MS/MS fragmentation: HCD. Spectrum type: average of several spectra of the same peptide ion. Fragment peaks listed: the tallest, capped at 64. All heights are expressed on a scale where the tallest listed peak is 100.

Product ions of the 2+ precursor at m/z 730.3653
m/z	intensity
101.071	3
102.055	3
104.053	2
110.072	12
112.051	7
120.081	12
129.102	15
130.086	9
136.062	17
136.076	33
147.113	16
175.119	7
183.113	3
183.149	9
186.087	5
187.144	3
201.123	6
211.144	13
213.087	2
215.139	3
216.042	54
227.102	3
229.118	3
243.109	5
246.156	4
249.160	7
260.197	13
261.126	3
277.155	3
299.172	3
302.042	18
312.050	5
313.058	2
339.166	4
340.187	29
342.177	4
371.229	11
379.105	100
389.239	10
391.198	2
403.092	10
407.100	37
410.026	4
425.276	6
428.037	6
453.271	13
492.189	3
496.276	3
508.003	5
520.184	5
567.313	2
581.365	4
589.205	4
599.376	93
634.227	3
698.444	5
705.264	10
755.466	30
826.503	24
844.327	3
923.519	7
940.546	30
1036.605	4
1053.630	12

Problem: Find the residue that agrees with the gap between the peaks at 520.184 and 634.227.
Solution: Here the gap is 114.043, a match for asparagine (N) with its residue mass of 114.043.

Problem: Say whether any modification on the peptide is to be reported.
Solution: Yes, this peptide has phosphorylation on Y2.

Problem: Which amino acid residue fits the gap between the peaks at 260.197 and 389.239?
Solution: A difference of 129.042 is observed; it matches glutamate (E), residue mass 129.043.

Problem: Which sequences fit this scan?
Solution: YY(ph)LNAGVPIEIK (confidence 85%) or Y(ph)YLNAGVPIEIK (confidence 15%)
The site of the modification is ambiguous.

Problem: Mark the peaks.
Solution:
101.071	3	unassigned
102.055	3	immonium E
104.053	2	unassigned
110.072	12	unassigned
112.051	7	unassigned
120.081	12	unassigned
129.102	15	y1-H2O
130.086	9	y1-NH3
136.062	17	unassigned
136.076	33	immonium Y
147.113	16	y1
175.119	7	unassigned
183.113	3	unassigned
183.149	9	int. PI-CO
186.087	5	int. NA
187.144	3	unassigned
201.123	6	unassigned
211.144	13	int. PI
213.087	2	unassigned
215.139	3	unassigned
216.042	54	immonium Y(ph)
227.102	3	unassigned
229.118	3	unassigned
243.109	5	int. NAG
246.156	4	unassigned
249.160	7	unassigned
260.197	13	y2
261.126	3	unassigned
277.155	3	unassigned
299.172	3	int. LNA
302.042	18	unassigned
312.050	5	unassigned
313.058	2	unassigned
339.166	4	unassigned
340.187	29	int. PIE
342.177	4	int. NAGV
371.229	11	y3-H2O
379.105	100	a2
389.239	10	y3
391.198	2	unassigned
403.092	10	unassigned
407.100	37	b2
410.026	4	unassigned
425.276	6	unassigned
428.037	6	unassigned
453.271	13	int. PIEI
492.189	3	a3
496.276	3	unassigned
508.003	5	unassigned
520.184	5	b3
567.313	2	unassigned
581.365	4	y5-H2O
589.205	4	unassigned
599.376	93	y5
634.227	3	b4
698.444	5	y6
705.264	10	b5
755.466	30	y7
826.503	24	y8
844.327	3	b7-NH3
923.519	7	y9-NH3
940.546	30	y9
1036.605	4	y10-NH3
1053.630	12	y10